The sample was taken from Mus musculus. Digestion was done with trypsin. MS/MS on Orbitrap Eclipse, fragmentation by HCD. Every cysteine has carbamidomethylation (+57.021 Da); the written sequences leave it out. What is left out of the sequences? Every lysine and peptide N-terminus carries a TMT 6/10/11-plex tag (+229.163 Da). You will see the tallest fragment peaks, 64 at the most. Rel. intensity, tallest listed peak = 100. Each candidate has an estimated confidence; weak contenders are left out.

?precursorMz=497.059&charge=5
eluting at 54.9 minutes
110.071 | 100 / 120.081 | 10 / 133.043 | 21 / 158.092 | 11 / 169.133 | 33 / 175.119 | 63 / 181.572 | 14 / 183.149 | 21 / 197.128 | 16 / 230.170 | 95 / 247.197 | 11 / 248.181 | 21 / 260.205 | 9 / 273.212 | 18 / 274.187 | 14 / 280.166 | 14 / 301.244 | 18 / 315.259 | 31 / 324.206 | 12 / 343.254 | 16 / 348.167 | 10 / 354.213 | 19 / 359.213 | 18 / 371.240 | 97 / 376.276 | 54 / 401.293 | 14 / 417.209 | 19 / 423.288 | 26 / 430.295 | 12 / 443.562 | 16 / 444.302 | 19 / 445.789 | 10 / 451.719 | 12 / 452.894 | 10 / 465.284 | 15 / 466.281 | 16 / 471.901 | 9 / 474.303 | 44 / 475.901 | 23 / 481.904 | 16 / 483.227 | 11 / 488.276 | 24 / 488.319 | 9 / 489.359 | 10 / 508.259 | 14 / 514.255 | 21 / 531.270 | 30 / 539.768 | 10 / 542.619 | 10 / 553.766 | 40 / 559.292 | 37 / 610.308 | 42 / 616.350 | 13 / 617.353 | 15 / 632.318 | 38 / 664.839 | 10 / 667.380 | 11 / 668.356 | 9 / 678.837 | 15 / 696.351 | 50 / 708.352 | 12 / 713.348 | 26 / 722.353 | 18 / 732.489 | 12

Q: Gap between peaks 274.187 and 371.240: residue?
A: Here the gap is 97.053, a match for proline (P) with its residue mass of 97.053.

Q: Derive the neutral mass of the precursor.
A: Evaluating 5 × (m/z − 1.00728) gives 2480.259 Da.

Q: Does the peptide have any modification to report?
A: No, none.

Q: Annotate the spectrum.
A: {"imm(H)": 110.071, "y3": 371.240, "intact tag": 230.170, "y1": 175.119, "b4": 696.351, "b8^2": 610.308, "b7^2": 553.766, "y5": 632.318, "b3": 559.292, "int PV-28": 169.133, "y4": 531.270, "b10-18^2": 713.348, "b11^3": 514.255, "imm(C(cam))": 133.043, "y3-17": 354.213, "b5^2": 417.209, "b10^2": 722.353, "b1": 359.213, "int PV": 197.128, "b10^3": 481.904, "b9^2": 678.837, "y2": 274.187, "y18^3": 708.352, "y1-17": 158.092, "b9^3": 452.894, "a4": 668.356}

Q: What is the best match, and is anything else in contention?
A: EAEHHCLLHSPIPVTCPVR
ID confidence: 0.99